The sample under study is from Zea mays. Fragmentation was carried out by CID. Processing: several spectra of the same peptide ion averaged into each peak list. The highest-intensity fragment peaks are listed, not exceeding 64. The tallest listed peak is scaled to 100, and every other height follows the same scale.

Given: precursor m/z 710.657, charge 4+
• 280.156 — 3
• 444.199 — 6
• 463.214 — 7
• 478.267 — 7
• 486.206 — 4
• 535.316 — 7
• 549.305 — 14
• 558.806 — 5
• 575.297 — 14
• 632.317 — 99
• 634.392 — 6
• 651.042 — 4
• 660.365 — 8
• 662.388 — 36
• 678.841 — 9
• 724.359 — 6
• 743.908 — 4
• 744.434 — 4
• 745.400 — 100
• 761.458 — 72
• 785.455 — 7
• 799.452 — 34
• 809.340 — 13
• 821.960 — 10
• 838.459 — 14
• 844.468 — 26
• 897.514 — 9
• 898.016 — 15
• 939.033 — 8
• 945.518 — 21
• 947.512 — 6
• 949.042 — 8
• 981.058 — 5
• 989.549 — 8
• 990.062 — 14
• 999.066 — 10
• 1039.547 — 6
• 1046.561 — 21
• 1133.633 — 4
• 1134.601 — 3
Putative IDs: {"NLLHALVPSWKPQLPVTTVLGLEEGK": "probable, 90%"}
Monoisotopic mass: 2838.6008 Da | Matched intensity: 77% | Backbone bonds with an ion: 10 of 25
Labelled peaks:
mz,ion
745.400,y7
632.317,y6
761.458,b7
662.388,b6
799.452,b14++
844.468,y8
1046.561,y10
898.016,b16++ isotope
990.062,b18-H2O++ isotope
549.305,b5
575.297,y5
897.514,b16++
989.549,b18-H2O++
939.033,b17-H2O++
478.267,b4
535.316,internal PQLPV
724.359,internal PSWKPQ
444.199,y4-H2O
634.392,a6
744.434,b7-NH3